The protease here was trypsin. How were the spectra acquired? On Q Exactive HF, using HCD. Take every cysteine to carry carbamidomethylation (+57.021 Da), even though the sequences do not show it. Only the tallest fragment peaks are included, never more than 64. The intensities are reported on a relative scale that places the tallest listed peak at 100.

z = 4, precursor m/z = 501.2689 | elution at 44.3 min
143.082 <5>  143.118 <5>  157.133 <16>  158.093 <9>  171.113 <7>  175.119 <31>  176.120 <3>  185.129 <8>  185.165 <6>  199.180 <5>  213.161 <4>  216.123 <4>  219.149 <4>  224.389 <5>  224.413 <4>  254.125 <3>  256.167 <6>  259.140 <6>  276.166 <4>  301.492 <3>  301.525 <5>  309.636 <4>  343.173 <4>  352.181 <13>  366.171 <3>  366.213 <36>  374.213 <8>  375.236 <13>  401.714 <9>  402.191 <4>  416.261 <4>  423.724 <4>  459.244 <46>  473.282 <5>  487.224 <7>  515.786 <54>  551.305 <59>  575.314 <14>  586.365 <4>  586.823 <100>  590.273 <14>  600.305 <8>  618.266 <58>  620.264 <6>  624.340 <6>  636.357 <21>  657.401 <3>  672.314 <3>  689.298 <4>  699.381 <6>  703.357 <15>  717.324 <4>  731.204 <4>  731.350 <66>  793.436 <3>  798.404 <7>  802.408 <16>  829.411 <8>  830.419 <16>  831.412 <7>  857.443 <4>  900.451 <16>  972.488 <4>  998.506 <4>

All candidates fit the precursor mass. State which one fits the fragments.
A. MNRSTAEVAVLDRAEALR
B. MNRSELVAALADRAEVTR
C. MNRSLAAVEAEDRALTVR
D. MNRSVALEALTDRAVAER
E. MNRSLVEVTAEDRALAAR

Choice B, MNRSELVAALADRAEVTR.

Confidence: almost certain, 99%
Marked peaks: 175.12 y1, 276.17 y2, 375.24 y3, 575.31 y5, 366.21 y6²⁺, 423.72 y7²⁺, 459.24 y8²⁺, 515.79 y9²⁺, 551.31 y10²⁺, 586.82 y11²⁺, 636.36 y12²⁺, 624.34 y17³⁺, 402.19 b3, 618.27 b5, 309.64 b5²⁺, 731.35 b6, 830.42 b7, 972.49 b9, 158.09 y1-NH3, 259.14 y2-NH3, 829.41 y7-NH3, 900.45 y8-NH3, 590.27 a5, 703.36 a6, 143.08 internal-AA, 143.12 internal-VA-CO, 157.13 internal-AL-CO, 171.11 internal-VA, 185.13 internal-AL, 185.17 internal-LV-CO, 213.16 internal-LV, 256.17 internal-AAL, 343.17 internal-ADR, 487.22 internal-NRSE, 176.12 y1+i